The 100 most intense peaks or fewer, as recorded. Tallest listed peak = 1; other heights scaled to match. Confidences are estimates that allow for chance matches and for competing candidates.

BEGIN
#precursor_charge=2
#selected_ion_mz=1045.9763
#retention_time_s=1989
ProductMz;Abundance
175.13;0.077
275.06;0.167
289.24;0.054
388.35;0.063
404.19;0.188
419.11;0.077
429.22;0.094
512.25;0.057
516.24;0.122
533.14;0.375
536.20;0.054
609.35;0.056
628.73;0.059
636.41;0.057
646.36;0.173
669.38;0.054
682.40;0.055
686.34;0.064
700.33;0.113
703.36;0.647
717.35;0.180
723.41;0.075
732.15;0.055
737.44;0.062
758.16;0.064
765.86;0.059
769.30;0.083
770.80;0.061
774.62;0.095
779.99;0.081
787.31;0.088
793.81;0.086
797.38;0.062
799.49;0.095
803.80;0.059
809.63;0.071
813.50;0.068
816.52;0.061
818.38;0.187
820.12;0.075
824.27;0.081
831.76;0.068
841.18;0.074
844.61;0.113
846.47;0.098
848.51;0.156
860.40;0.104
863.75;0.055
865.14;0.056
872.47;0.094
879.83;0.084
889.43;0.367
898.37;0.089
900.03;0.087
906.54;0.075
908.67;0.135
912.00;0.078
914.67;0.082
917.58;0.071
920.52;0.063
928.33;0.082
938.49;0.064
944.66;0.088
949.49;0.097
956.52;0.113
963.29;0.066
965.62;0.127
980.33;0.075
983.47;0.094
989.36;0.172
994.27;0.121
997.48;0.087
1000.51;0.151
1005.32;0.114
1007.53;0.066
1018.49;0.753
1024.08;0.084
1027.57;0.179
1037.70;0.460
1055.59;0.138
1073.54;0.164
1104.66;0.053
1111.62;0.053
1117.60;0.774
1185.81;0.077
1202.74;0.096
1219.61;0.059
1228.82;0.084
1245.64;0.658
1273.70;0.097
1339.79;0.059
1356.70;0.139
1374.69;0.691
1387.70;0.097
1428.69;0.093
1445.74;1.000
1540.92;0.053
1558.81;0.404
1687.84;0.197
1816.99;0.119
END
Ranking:
  NC(+57.02)EELAEKVEADWEVNR (99%)
Formula: C87H135N25O33S | Theoretical neutral mass: 2089.9375 Da | Intensity explained: 62% | Order not fixed by the main ion series: N1-C2, W13-E14
Fragment assignments: y(12) 1445.74, y(9) 1117.60, y(8) 1018.49, y(11) 1374.69, y(10) 1245.64, y(5) 703.36, y(13) 1558.81, b(4) 533.14, y(7) 889.43, y(14) 1687.84, b(3) 404.19, y(6) 818.38, b(6) 717.35, b(5) 646.36, b(2) 275.06, b(9) 1073.54, y(8)-H2O 1000.51, y(11)-H2O 1356.70, b(9)-H2O 1055.59, b(4)-NH3 516.24, y(15) 1816.99, b(8)-H2O 956.52, b(6)-NH3 700.33, y(14)²⁺ 844.61, b(7) 846.47, b(11) 1273.70, y(7)-NH3 872.47, y(12)-NH3 1428.69, y(15)-H2O²⁺ 900.03, y(13)²⁺ 779.99, y(1) 175.13, y(12)²⁺ 723.41, y(5)-NH3 686.34, y(3) 388.35, y(2) 289.24, y(13)-H2O 1540.92

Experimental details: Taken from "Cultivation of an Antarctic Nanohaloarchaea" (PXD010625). Sample conditions: run type: fraction series; organism: Candidatus Nanohaloarchaeum antarcticus with Halorubrum lacusprofundi (enrichment co-culture); material: cells (whole cell protein extract); extract: SDS-PAGE gel slice, in-gel trypsin digest; fraction: gel slice 95-175 kDa. Proteins were digested with trypsin. Acquisition was done on Orbitrap Fusion Lumos. Expect fragment mass errors of up to 0.5 m/z.